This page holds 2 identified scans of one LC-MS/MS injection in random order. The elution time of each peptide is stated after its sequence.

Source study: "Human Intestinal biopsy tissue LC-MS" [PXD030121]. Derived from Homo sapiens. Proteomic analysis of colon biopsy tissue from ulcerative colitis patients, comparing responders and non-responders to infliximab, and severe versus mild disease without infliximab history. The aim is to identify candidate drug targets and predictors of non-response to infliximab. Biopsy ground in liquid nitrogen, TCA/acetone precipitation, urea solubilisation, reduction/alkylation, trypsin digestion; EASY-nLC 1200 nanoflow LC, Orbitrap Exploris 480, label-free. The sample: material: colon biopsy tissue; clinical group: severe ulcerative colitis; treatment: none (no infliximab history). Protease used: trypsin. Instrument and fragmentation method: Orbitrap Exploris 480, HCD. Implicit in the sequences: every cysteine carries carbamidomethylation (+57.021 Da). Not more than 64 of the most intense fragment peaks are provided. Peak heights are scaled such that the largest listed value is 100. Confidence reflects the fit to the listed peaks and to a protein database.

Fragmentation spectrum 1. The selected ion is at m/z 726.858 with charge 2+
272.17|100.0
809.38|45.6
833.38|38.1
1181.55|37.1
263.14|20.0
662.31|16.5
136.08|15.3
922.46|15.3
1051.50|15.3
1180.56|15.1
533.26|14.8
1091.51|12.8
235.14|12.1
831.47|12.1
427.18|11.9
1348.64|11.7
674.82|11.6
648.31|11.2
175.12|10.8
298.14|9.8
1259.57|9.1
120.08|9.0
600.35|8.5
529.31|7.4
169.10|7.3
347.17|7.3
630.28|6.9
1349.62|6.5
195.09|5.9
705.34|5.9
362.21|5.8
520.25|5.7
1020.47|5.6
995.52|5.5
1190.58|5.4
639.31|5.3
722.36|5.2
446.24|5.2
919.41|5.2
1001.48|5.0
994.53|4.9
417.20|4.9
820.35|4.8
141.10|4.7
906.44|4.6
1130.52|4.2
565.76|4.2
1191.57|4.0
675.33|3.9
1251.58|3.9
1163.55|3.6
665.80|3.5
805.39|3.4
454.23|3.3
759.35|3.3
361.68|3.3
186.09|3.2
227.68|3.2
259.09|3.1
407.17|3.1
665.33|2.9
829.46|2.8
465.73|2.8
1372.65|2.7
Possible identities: {"VYVANFDEKDPR": "99%"}
Annotated peaks: imm(F) (120.08), imm(Y) (136.08), y1+ (175.12), int. AN (186.09), a2+ (235.14), b2+ (263.14), y2+ (272.17), b3+ (362.21), b7+ (809.38), y7+ (906.44), y8+ (1020.47), y9+ (1091.51), b10-H2O+ (1163.55), b10+ (1181.55), y10+ (1190.58)
RT (min): 57.7

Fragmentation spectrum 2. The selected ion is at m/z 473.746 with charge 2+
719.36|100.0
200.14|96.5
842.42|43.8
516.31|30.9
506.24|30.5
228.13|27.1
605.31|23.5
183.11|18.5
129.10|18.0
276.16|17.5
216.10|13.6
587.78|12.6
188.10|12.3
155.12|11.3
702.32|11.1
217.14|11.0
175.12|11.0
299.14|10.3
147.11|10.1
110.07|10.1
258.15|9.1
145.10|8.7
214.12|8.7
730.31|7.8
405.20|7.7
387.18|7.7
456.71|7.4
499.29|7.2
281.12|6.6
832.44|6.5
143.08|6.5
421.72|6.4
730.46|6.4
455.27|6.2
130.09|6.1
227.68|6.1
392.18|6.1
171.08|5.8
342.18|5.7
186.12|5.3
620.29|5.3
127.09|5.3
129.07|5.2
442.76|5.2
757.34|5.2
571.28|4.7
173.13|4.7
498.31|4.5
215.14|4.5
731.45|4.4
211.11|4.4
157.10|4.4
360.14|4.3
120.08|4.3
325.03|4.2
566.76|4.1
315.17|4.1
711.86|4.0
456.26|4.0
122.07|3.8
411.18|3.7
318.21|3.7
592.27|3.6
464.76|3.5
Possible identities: {"NLNVTEEK": "99%"}
Annotated peaks: y1-H2O+ (129.10), y1-NH3+ (130.09), y1+ (147.11), int. NV-CO (186.12), a2+ (200.14), b2-NH3+ (211.11), int. NV (214.12), b2+ (228.13), y2-H2O+ (258.15), y2+ (276.16), int. NVT (315.17), b3+ (342.18), int. TEE (360.14), y3-H2O+ (387.18), y3+ (405.20), y4+ (506.24), y5+ (605.31), y6-NH3+ (702.32), y6+ (719.36), y7+ (832.44)
RT (min): 11.1